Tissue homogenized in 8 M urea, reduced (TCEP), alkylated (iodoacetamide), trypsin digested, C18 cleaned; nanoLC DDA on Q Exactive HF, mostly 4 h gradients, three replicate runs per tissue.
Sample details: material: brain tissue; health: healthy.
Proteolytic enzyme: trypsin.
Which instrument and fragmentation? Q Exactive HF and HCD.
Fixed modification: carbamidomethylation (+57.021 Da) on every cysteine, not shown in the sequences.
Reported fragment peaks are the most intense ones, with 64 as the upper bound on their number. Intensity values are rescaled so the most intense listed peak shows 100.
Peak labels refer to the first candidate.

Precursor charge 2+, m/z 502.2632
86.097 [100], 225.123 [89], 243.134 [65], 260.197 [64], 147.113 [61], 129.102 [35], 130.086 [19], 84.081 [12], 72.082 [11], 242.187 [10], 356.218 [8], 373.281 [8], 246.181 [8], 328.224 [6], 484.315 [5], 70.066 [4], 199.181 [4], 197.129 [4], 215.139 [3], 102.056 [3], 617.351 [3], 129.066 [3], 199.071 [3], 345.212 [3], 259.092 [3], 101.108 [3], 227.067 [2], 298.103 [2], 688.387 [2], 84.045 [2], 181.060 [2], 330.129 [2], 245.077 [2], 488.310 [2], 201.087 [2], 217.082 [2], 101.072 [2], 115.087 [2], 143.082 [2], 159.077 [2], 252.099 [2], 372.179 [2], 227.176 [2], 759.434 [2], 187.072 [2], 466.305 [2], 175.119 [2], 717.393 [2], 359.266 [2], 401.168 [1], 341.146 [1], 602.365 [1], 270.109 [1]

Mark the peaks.
147.113 -> y1+ | 246.181 -> y2+ | 359.266 -> y3+ | 488.310 -> y4+ | 617.351 -> y5+ | 688.387 -> y6+ | 245.077 -> b2+ | 129.102 -> y1-H2O+ | 130.086 -> y1-NH3+ | 227.067 -> b2-H2O+ | 298.103 -> b3-H2O+ | 102.056 -> a1+ | 217.082 -> a2+ | 330.129 -> AEE internal | 372.179 -> EEI internal | 401.168 -> AAEE internal | 72.082 -> imm(V) | 84.045 -> imm(E-H2O) | 84.081 -> imm(K-NH3) | 86.097 -> imm(L/I) | 101.108 -> imm(K)

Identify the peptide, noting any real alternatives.
EDAAEEIVK [highly likely, 90%]